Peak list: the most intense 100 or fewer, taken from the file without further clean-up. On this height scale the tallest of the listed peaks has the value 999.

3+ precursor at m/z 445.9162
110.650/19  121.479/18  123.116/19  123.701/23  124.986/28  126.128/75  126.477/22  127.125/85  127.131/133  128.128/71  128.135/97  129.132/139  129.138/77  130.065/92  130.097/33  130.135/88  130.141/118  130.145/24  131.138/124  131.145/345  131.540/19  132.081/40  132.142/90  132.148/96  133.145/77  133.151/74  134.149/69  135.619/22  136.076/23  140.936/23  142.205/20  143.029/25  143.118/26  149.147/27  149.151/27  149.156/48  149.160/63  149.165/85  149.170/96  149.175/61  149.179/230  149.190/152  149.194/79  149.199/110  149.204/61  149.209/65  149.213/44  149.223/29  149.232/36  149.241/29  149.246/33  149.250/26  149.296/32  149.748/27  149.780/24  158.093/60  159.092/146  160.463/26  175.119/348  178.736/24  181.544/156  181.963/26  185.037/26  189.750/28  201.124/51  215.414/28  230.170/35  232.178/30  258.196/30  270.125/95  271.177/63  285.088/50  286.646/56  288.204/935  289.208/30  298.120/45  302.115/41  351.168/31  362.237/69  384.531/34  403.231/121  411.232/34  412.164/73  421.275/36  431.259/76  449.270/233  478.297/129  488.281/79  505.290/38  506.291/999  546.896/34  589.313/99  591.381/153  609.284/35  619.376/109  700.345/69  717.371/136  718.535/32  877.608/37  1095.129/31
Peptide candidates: {"(tmtpro)-GSGIQWDLR": 0.99}
Mods: a TMTpro tag on the N-terminus
Calculated monoisotopic mass: 1334.7267 Da
Error: +0.0 ppm
Intensity explained: 67%
Bonds covered: 8 of 8
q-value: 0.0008
Species: Mus musculus
Order not fixed by the main ion series: none
Peak annotations: 126.128 -> reporter; 127.125 -> reporter; 127.131 -> reporter; 128.128 -> reporter; 128.135 -> reporter; 129.132 -> reporter; 129.138 -> reporter; 130.135 -> reporter; 130.141 -> reporter; 130.145 -> reporter; 131.138 -> reporter; 131.145 -> reporter; 132.142 -> reporter; 132.148 -> reporter; 133.145 -> reporter; 133.151 -> reporter; 134.149 -> reporter; 158.093 -> y1-NH3; 159.092 -> immonium W; 175.119 -> y1; 271.177 -> y2-NH3; 286.646 -> y4-NH3++; 288.204 -> y2; 289.208 -> y2 isotope; 302.115 -> internal-WD; 362.237 -> b1; 403.231 -> y3; 421.275 -> a2; 431.259 -> b2-H2O; 449.270 -> b2; 478.297 -> a3; 488.281 -> b3-H2O; 506.291 -> b3; 589.313 -> y4; 591.381 -> a4; 619.376 -> b4; 700.345 -> y5-NH3; 717.371 -> y5

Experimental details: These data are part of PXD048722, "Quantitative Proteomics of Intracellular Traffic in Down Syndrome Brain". Source organism: Mus musculus. Sample conditions: strain: Ts65Dn x B6C3F1 offspring; material: cerebral cortex synaptic fraction; extract: Triton-insoluble synaptic fraction. Cleaved with trypsin. Measurements were performed with Orbitrap Fusion as the instrument.